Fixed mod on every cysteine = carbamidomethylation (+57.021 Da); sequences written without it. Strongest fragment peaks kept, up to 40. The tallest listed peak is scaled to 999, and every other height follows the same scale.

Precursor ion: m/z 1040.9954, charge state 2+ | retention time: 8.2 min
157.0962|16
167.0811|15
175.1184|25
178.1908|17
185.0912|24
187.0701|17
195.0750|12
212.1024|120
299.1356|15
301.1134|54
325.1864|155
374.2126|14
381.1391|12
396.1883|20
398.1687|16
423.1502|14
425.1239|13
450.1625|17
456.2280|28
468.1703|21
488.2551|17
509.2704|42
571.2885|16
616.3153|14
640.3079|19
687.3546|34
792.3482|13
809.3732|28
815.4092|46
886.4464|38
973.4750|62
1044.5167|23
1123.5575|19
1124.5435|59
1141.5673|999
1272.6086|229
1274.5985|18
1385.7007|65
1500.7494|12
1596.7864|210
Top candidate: ADNPSPNLMPASAQAQNAQR (0.99)
Elemental formula: C84H137N29O31S; Calculated mass: 2079.9756 Da; Precursor mass error: +0.3 ppm; Matched intensity: 96%; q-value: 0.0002; Observed mass: 2079.976 Da
Matched peaks: PS-CO internal 157.0962 | PS-H2O internal 167.0811 | y1+ 175.1184 | PS internal 185.0912 | b2+ 187.0701 | NP internal 212.1024 | NPS internal 299.1356 | b3+ 301.1134 | PNL internal 325.1864 | y3+ 374.2126 | b4-NH3+ 381.1391 | NPSP internal 396.1883 | b4+ 398.1687 | PNLM internal 456.2280 | b5-NH3+ 468.1703 | y4+ 488.2551 | PSPNL internal 509.2704 | y11++ 571.2885 | y5+ 616.3153 | PSPNLM internal 640.3079 | y6+ 687.3546 | b8-NH3+ 792.3482 | b8+ 809.3732 | y7+ 815.4092 | y8+ 886.4464 | y9+ 973.4750 | y10+ 1044.5167 | y11-H2O+ 1123.5575 | y11-NH3+ 1124.5435 | y11+ 1141.5673 | y12+ 1272.6086 | y13+ 1385.7007 | y15+ 1596.7864

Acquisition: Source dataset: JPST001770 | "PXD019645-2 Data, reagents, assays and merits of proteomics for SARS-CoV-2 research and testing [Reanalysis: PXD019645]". The digesting enzyme was trypsin. Spectra from Orbitrap Fusion Lumos.